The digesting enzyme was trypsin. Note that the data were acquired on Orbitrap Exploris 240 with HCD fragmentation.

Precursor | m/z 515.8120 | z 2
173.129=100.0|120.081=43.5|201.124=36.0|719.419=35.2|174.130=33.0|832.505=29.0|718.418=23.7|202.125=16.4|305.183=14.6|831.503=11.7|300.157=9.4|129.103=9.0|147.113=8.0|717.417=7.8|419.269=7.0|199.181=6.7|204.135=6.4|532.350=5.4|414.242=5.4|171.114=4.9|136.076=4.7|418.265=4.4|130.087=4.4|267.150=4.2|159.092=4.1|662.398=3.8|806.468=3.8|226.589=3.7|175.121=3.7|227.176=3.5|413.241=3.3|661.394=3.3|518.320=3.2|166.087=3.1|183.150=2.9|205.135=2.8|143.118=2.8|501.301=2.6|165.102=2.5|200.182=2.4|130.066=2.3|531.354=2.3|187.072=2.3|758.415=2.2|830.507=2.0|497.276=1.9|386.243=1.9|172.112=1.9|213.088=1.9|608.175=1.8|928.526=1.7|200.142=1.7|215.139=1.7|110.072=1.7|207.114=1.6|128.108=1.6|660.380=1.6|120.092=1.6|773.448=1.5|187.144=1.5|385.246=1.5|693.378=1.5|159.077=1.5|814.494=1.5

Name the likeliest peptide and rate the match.
SLIGEIITGK [very strong, 99%]

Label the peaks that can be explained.
173.13 a2; 201.12 b2; 305.18 y3; 300.16 IGE internal; 129.10 y1-H2O; 147.11 y1; 717.42 y7; 204.14 y2; 418.27 y4; 130.09 y1-NH3; 413.24 LIGE internal; 531.35 y5; 830.51 y8; 385.25 IITG internal

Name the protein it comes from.
Photosystem II 22 kDa protein, chloroplastic (PSBS, Q9XF91), residues 208 to 217 (shared; other genes: 2).

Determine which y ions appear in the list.
y1, y2, y3, y4, y5, y7 and y8.

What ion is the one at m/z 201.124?
The peak at m/z 201.124 is b2: the first 2 residues (SL), charge 1+.

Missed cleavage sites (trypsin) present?
Missed cleavages: none.